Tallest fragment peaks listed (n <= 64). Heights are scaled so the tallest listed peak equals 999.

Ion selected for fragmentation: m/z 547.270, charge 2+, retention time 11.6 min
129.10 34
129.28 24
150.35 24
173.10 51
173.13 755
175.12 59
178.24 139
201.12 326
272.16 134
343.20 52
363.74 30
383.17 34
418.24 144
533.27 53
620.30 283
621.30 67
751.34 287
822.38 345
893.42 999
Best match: LSAAAAPEAVR and a calcium ion in place of two protons (+37.947 Da), position not fixed by the fragments, probability 0.40
Precursor neutral mass: 1092.525 Da
Identified fragments:
893.42 y(9)
173.13 a(2)
822.38 y(8)
201.12 b(2)
751.34 y(7)
272.16 b(3)
175.12 y(1)
343.20 b(4)

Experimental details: The analysed material came from Pyropia haitanensis. Protein cleavage by trypsin. The fragmentation method was HCD, and the measurements were made on Orbitrap Fusion Lumos.